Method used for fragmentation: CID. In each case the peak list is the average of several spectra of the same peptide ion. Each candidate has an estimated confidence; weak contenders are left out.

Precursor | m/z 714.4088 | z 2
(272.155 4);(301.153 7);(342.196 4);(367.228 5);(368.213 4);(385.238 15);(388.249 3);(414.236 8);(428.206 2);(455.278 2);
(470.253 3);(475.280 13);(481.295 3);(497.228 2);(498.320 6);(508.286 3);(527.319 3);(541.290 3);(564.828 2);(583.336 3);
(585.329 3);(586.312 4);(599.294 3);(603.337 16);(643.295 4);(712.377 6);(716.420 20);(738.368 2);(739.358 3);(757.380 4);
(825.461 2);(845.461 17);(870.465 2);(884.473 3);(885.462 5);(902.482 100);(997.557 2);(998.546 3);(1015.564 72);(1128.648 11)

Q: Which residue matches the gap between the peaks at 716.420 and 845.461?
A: The distance between the peaks is 129.041, which fits the residue mass of glutamate (E), 129.043.

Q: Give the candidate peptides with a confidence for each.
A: ADLILGEIQSQIK
Certainty: 0.99

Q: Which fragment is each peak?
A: 272.155 a3, 342.196 internal-DLI, 388.249 y3, 428.206 internal-GEIQ, 455.278 internal-DLIL, 475.280 y4, 508.286 y9++, 564.828 y10++, 583.336 b6, 585.329 y5-H2O, 586.312 y5-NH3, 603.337 y5, 712.377 b7, 716.420 y6, 825.461 b8, 845.461 y7, 884.473 y8-H2O, 885.462 y8-NH3, 902.482 y8, 997.557 y9-H2O, 998.546 y9-NH3, 1015.564 y9, 1128.648 y10

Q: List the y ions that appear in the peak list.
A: y3, y4, y5, y6, y7, y8, y9 and y10.

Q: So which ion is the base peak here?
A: The peak at m/z 902.482 belongs to y8, i.e. the last 8 residues (GEIQSQIK), charge 1+.

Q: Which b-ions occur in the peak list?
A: b6, b7 and b8.